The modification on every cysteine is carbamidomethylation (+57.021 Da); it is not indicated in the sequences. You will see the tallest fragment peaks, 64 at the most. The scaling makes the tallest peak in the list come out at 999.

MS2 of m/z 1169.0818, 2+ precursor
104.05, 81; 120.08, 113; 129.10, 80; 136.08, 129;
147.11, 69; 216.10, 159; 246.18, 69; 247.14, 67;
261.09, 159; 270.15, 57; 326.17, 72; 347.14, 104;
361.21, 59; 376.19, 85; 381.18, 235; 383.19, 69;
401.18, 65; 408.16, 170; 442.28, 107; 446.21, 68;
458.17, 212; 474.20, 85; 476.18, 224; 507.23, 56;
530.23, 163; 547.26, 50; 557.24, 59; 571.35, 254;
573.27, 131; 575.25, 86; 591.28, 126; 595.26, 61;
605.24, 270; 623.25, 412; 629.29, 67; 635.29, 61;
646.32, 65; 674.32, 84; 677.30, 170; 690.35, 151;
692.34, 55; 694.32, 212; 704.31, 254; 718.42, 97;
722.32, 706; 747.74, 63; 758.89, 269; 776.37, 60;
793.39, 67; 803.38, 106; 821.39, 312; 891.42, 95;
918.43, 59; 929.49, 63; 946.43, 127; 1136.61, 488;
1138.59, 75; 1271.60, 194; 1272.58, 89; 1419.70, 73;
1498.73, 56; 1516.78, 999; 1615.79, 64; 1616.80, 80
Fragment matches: 147.11 [y1 +K] | 246.18 [y2 +V] | 361.21 [y3 +D] | 571.35 [y5 +PI] | 718.42 [y6 +F] | 1136.61 [y10] | 1516.78 [y14] | 758.89 [y14 2+] | 216.10 [b3 +SGA] | 347.14 [b4 +M] | 476.18 [b5 +E] | 623.25 [b6 +F] | 722.32 [b7 +V] | 821.39 [b8 +V] | 129.10 [y1-H2O] | 458.17 [b5-H2O] | 605.24 [b6-H2O] | 704.31 [b7-H2O] | 803.38 [b8-H2O] | 595.26 [a6] | 694.32 [a7] | 793.39 [a8] | 247.14 [int. FV] | 261.09 [int. ME] | 326.17 [int. PID] | 376.19 [int. EFV] | 381.18 [int. PPAD] | 408.16 [int. MEF] | 507.23 [int. MEFV] | 104.05 [imm(M)] | 120.08 [imm(F)]
Peptide: SGAMEFVVPPADPSSFFPIDVK
Match confidence: 0.99
Mods: none | Formula: C109H161N23O32S | Theoretical neutral mass: 2336.1399 Da | Precursor error: +3.9 ppm | Matched intensity: 69%

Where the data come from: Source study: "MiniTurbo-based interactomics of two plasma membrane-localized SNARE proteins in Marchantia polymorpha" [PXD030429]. Species: Marchantia polymorpha. Protease for the digest: trypsin. Setup: Q Exactive, HCD.